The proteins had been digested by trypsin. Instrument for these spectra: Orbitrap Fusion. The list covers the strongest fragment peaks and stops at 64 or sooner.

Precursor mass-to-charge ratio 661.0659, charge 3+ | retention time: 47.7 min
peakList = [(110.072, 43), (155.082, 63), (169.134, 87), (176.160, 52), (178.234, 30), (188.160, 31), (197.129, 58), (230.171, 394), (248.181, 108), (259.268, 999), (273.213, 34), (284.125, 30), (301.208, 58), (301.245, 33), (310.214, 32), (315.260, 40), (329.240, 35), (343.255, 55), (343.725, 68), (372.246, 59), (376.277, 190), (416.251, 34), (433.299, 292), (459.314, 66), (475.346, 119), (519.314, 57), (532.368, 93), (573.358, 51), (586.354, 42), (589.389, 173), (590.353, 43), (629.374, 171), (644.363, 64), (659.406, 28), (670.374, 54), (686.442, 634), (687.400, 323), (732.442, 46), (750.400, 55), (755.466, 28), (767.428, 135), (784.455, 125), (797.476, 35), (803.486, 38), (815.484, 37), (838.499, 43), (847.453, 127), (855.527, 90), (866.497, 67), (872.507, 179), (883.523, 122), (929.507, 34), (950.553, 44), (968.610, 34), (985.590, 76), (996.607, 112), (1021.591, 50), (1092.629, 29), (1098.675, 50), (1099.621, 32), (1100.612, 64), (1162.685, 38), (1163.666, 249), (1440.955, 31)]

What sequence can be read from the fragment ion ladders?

The neutral mass calculated from the precursor m/z 661.0659 and charge 3+ is 1980.176 Da.

y series, C-terminal end first, starting from the mass of water plus a proton (19.018):
y1 376.277: +357.259 = K(+229.16)
y2 433.299: +57.022 = G
y3 532.368: +99.069 = V
y4 589.389: +57.021 = G
y5 686.442: +97.053 = P
y6 815.484: +129.042 = E
y7 872.507: +57.023 = G
y8 985.590: +113.083 = L/I
y9 1098.675: +113.085 = L/I
From the final y ion to the full peptide (MH+): 882.51 = a stretch that the mass alone does not identify

For the b series, read from the N-terminus and start from a proton (1.007):
b2 459.314: +458.307 = a gap that could be K(+229.16) + T
b3 573.358: +114.044 = N
b4 687.400: +114.042 = N
b5 784.455: +97.055 = P
b6 883.523: +99.068 = V
b7 996.607: +113.084 = L/I

That gives {458.307}NNPVLLGEPGVGK(tmt); these steps do not settle the rest. L stands for leucine or isoleucine, which have the same mass.

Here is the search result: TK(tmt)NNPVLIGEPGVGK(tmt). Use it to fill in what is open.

- TK(tmt): calculated 458.306, observed 458.307
Peptide mass: 1980.177 Da (calculated).

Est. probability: 99%
Annotated peaks:
mz,ion
376.28,y1+
433.30,y2+
532.37,y3+
589.39,y4+
686.44,y5+
343.73,y5++
815.48,y6+
872.51,y7+
985.59,y8+
1098.68,y9+
459.31,b2+
573.36,b3+
687.40,b4+
784.46,b5+
883.52,b6+
996.61,b7+
797.48,y6-H2O+
670.37,b4-NH3+
767.43,b5-NH3+
866.50,b6-NH3+
659.41,a4+
855.53,a6+
968.61,a7+
155.08,int PG
169.13,int PV-CO
197.13,int PV
284.13,int GEP
310.21,int PVL
586.35,int K(tmt)NN
230.17,intact tag